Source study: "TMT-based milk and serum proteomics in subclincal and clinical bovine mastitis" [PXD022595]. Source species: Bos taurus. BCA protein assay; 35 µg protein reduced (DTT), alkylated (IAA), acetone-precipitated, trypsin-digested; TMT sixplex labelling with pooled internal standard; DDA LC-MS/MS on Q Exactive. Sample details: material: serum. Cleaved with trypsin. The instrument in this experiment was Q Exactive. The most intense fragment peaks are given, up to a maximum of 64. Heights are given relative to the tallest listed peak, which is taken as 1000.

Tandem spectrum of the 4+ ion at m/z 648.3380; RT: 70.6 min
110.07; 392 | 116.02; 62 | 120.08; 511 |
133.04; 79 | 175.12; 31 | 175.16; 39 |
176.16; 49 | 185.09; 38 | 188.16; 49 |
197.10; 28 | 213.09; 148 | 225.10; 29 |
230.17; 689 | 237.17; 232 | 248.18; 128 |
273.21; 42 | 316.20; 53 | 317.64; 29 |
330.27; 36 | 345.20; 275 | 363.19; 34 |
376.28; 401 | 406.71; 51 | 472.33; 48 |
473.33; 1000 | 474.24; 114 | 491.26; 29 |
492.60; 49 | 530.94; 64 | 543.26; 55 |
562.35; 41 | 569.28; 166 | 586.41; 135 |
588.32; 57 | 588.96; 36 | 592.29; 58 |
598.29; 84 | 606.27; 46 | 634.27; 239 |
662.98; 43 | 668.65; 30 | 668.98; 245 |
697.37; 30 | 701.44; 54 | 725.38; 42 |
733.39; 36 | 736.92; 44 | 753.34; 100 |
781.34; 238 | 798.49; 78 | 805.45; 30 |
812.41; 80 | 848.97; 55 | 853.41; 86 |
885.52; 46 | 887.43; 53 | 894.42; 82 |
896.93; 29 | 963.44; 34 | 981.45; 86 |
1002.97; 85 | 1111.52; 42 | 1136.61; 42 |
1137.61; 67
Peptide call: [TMT6plex]-N[Deamidated]EC[Carbamidomethyl]FLSHK[TMT6plex]DDSPDLPK[TMT6plex] (prob. 0.99)
Modified residues: a TMT 6/10/11-plex tag on the N-terminus, deamidation on N1, carbamidomethylation on C3, a TMT 6/10/11-plex tag on K8 and a TMT 6/10/11-plex tag on K16
Formula: C105[13C]12H183N24[15N]3O36S
Theoretical neutral mass: 2589.3353 Da
Share of listed intensity explained: 83%
Backbone bonds with an ion: 15 of 15
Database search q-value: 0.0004
Organism: Bos taurus
Order taken from the database: none
Marked peaks:
m/z 110.07: imm. H
m/z 120.08: imm. F
m/z 133.04: imm. C(cam)
m/z 185.09: int(SP)
m/z 197.10: int(SH-CO)
m/z 213.09: int(PD)
m/z 225.10: int(SH)
m/z 230.17: intact tag
m/z 237.17: y2 2+
m/z 345.20: b1
m/z 376.28: y1
m/z 473.33: y2
m/z 474.24: b2
m/z 492.60: b8 3+
m/z 530.94: b9 3+
m/z 569.28: b10 3+
m/z 586.41: y3
m/z 588.32: int(K[TMT6plex]DD)
m/z 598.29: b11 3+
m/z 606.27: a3
m/z 634.27: b3
m/z 668.98: b13 3+
m/z 701.44: y4
m/z 725.38: int(HK[TMT6plex]DD)
m/z 736.92: y9 2+
m/z 753.34: a4
m/z 781.34: b4
m/z 798.49: y5
m/z 805.45: y10 2+
m/z 848.97: y11 2+
m/z 853.41: b10 2+
m/z 885.52: y6
m/z 894.42: b5
m/z 896.93: b11 2+
m/z 963.44: b6-H2O
m/z 981.45: b6
m/z 1002.97: b13 2+